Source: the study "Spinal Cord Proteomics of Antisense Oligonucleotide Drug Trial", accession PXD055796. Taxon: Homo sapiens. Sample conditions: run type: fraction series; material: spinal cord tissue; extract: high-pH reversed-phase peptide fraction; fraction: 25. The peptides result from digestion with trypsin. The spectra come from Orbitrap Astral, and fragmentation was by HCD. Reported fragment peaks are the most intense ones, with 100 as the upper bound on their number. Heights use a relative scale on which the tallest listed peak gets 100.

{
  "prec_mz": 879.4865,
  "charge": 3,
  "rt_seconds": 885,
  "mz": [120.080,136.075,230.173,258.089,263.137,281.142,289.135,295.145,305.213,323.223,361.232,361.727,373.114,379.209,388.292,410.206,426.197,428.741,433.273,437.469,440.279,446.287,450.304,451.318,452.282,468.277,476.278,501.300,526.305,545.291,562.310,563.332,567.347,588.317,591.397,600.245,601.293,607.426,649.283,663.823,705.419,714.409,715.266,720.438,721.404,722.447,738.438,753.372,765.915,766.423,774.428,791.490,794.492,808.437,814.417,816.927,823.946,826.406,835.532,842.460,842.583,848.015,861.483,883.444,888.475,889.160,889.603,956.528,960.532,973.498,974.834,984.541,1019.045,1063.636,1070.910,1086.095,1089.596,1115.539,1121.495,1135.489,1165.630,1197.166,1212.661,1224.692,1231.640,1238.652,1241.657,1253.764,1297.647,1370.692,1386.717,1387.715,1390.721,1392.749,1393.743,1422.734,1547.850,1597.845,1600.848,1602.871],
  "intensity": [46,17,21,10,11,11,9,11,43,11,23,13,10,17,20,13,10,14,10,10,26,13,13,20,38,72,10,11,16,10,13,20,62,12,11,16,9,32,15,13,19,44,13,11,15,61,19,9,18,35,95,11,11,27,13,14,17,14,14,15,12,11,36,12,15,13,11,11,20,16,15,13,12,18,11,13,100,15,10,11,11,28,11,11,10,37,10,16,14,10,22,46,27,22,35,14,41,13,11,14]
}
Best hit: (tmtpro)-YVFFLDPC(cam)NLDLIN(deam)RK(tmtpro)
Estimated confidence: 95%
Mods: a TMTpro tag on the N-terminus, carbamidomethylation on C8, deamidation on N14 and a TMTpro tag on K16
Theoretical neutral mass: 2635.4329 Da
Error: +1.8 ppm
Matched intensity: 41%
Bond coverage: 10 of 15
Protein match: Choline transporter-like protein 1 (SLC44A1, Q8WWI5)
Taxon: Homo sapiens
Observed mass: 2635.438 Da
Stretches of unproven order: L5-D6, P7-L10, D11-L12
Peak labels: 120.080 imm F, 136.075 imm Y, 305.213 whole tag, 361.727 y3++, 373.114 internal DPC(cam), 440.279 a1, 451.318 y1, 468.277 b1, 567.347 b2, 600.245 internal PC(cam)NLD, 607.426 y2, 705.419 y3-NH3, 714.409 b3, 722.447 y3, 765.915 y10-NH3++, 774.428 y10++, 835.532 y4, 861.483 b4, 888.475 y12++, 1063.636 y6, 1089.596 b6, 1547.850 y10